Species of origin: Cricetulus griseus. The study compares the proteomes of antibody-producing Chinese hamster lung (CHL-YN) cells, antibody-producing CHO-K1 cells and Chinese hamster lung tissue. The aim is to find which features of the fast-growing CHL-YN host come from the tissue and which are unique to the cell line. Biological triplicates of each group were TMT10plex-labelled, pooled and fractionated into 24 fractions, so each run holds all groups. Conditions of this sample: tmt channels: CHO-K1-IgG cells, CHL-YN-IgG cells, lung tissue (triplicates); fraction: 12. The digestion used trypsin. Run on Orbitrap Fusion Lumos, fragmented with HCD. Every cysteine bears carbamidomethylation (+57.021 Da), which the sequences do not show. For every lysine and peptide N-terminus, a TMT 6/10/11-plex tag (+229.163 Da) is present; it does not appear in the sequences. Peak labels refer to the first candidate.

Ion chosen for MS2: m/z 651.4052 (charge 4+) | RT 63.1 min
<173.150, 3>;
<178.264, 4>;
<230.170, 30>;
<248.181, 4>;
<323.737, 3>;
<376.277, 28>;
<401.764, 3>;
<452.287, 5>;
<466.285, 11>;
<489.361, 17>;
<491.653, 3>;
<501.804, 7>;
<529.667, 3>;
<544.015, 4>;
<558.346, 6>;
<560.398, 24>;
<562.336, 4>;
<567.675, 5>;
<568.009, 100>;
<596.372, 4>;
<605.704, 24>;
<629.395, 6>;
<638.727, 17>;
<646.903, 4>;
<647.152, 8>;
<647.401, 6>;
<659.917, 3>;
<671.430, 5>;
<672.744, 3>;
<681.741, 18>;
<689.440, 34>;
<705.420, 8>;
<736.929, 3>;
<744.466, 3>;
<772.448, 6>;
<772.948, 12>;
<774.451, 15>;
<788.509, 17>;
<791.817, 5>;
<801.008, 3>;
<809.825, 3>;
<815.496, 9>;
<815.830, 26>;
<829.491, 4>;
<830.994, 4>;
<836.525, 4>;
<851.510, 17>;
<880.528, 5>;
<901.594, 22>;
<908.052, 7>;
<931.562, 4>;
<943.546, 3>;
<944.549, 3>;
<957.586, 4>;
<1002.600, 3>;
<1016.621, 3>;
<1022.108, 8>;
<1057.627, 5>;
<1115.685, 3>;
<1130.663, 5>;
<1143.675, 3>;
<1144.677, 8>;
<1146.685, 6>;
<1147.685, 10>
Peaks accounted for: {"intact tag": 230.170, "y1": 376.277, "b3^2": 401.764, "b4^2": 466.285, "y2": 489.361, "b7^3": 491.653, "b5^2": 501.804, "b8^3": 529.667, "b6^2": 558.346, "y3": 560.398, "b9^3": 568.009, "b10^3": 605.704, "b11^3": 638.727, "precursor-H2O^4": 646.903, "precursor-NH3^4": 647.152, "precursor-NH3^4 iso1": 647.401, "y4-H2O": 671.430, "b12^3": 681.741, "y4": 689.440, "b13^3": 705.420, "y9^2": 744.466, "y5": 788.509, "y10^2": 801.008, "y11^2": 836.525, "b9^2": 851.510, "y6": 901.594, "b10^2": 908.052, "b4": 931.562, "b11^2": 957.586, "b5": 1002.600, "y7": 1016.621, "b12^2": 1022.108, "b13^2": 1057.627, "b6": 1115.685, "y8": 1130.663}
Best match: SKQEALKNDLVEALK - 99%
Formula: C105[13C]16H208N24[15N]4O33 | Calculated monoisotopic mass: 2601.5877 Da | Mass error: +1.5 ppm | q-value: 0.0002 | Organism: Cricetulus griseus